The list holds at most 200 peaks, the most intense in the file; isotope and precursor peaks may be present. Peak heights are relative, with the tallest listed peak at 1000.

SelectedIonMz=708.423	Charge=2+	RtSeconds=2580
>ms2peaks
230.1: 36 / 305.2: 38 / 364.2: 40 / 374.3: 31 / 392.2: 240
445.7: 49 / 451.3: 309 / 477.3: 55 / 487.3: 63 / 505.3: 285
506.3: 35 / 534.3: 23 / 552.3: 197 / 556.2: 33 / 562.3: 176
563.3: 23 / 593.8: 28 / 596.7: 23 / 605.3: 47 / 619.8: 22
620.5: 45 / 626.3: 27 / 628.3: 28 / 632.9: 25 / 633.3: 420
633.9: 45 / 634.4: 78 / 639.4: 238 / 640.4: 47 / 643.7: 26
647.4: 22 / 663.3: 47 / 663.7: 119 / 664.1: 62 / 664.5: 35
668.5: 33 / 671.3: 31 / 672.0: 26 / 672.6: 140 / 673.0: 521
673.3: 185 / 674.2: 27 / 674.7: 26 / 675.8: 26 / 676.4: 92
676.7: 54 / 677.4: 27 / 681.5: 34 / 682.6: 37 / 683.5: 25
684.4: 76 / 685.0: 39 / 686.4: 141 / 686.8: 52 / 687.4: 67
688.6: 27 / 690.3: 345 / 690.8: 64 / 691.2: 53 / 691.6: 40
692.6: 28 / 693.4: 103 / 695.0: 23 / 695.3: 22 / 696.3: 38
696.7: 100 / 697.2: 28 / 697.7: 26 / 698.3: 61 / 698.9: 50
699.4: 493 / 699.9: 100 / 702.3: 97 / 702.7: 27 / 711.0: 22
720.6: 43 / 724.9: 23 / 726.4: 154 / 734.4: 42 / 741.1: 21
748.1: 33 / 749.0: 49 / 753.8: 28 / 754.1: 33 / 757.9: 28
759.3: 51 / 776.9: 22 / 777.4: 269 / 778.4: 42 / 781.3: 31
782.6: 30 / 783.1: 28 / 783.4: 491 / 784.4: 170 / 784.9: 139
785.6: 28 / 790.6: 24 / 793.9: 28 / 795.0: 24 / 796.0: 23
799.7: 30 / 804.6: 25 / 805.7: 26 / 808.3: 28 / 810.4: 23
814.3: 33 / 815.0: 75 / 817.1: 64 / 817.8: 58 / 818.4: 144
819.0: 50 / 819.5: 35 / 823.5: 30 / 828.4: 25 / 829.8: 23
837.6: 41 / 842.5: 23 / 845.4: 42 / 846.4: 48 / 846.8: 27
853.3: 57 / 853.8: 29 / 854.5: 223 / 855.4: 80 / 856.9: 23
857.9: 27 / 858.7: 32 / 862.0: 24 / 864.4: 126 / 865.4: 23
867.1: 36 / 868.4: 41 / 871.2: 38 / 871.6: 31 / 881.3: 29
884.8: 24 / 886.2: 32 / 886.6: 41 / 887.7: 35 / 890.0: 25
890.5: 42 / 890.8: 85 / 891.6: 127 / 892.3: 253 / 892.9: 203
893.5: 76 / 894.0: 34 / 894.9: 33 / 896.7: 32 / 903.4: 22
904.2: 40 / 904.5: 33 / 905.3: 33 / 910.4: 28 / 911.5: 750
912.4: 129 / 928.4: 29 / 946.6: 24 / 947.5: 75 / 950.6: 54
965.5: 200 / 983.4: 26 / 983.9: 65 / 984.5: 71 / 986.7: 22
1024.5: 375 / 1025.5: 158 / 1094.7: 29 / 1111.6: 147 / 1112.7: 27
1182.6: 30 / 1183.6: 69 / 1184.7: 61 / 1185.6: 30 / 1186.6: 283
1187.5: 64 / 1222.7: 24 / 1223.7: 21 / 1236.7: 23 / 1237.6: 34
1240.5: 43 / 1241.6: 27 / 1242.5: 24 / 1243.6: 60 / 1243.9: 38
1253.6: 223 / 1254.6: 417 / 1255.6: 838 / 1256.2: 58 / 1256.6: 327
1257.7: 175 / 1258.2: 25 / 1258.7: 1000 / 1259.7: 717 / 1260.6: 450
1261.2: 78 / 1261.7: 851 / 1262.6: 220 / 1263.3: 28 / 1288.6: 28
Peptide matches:
* (+304.21)-SLGAGSSTK(+304.21), confident, 99%
Modified residues: a TMTpro tag on the N-terminus and a TMTpro tag on K9; Formula: C48[13C]14H108N12[15N]4O20; Monoisotopic mass: 1414.8277 Da; Measured neutral mass: 1414.831 Da; Termini: one end was not made by the enzyme
Fragment ions: b(1) 392.2, y(1) 451.3, a(2) 477.3, b(2)-18 487.3, b(2) 505.3, b(2) iso1 506.3, y(2) 552.3, b(3) 562.3, b(3) iso1 563.3, b(4) 633.3, y(3) 639.4, y(3) iso1 640.4, b(5) 690.3, parent-18(2+) 699.4, y(4) 726.4, b(6) 777.4, b(6) iso1 778.4, y(5) 783.4, y(5) iso1 784.4, y(6) 854.5, y(6) iso1 855.4, b(7) 864.4, b(7) iso1 865.4, y(7) 911.5, y(7) iso1 912.4, b(8)-18 947.5, b(8) 965.5, y(8) 1024.5, y(8) iso1 1025.5

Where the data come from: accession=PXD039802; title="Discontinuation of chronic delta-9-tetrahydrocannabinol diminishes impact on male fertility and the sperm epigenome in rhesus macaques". The sample under study is from Macaca mulatta. Conditions of this sample: run type: fraction series; material: seminal fluid; mixed conditions: pre-THC, moderate THC, heavy THC and post-discontinuation samples plus pooled reference. Digestion was done with trypsin. Acquired on Orbitrap Fusion. Fragments were measured at unit resolution, so match them within 0.5 m/z.